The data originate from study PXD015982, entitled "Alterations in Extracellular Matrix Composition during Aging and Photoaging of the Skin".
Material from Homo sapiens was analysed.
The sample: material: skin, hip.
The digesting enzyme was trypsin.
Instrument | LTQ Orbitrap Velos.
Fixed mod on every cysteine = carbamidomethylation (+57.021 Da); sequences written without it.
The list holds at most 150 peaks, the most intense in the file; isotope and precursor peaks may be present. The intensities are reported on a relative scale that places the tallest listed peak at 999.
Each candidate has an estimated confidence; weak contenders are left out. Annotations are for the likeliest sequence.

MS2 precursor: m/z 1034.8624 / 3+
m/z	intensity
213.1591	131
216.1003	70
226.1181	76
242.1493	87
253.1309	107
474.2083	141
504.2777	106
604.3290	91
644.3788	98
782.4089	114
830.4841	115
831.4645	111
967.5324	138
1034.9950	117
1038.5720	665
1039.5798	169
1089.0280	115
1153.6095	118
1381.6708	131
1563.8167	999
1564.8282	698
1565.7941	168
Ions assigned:
- y4+, 504.2777
- y7+ +NVI, 830.4841
- y8+ +H, 967.5324
- y9+ +A, 1038.5720
- y10+ +N[+0.9840], 1153.6095
- y14+, 1563.8167
- y14++, 782.4089
- y26++, 1381.6708
- b2+ +VI, 213.1591
- int. QP, 226.1181
- int. IQ, 242.1493
- y9+ isotope, 1039.5798
- y14+ isotope, 1564.8282
Interpretation: VIQPTSGMIGSLSMHPELAN[+0.9840]AHNVIVTER (confidence 0.85) or another sequence or form (confidence 0.15)
Modifications: deamidation on N20
Monoisotopic mass: 3101.5638 Da
Precursor error: +0.5 ppm
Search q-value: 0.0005
Measured neutral mass: 3101.565 Da
Order not fixed by the main ion series: V1-I2, P4-H15, P16-A19, N23-I25, V26-R29